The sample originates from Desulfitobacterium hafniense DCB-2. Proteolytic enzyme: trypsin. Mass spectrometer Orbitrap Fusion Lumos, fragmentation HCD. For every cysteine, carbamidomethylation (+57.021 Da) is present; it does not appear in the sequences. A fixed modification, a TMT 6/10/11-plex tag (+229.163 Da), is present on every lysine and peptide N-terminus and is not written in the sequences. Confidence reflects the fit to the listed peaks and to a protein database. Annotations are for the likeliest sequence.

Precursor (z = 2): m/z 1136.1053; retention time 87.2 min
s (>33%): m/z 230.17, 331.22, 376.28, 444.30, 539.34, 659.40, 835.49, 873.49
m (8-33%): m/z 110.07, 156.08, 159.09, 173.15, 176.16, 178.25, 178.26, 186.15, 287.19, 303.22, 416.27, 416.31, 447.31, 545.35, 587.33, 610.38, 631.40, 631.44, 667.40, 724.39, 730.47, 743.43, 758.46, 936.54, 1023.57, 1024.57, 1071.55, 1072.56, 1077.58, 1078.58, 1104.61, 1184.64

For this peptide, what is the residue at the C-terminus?
K (lysine).

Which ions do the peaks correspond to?
230.17 (tag ion), 835.49 (y6), 331.22 (b1), 376.28 (y1), 659.40 (b4), 873.49 (b6), 539.34 (y2), 444.30 (b2), 545.35 (b3), 667.40 (y4), 730.47 (a5), 303.22 (a1), 1071.55 (b8-CH4SO), 758.46 (b5), 416.31 (a2), 631.40 (a4), 610.38 (y3), 1024.57 (y8+i), 936.54 (y7), 1023.57 (y8), 1184.64 (b9-CH4SO)

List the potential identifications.
  TITNVDM[+15.9949]DLSTPAGAYK: 99%

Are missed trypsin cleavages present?
None were missed.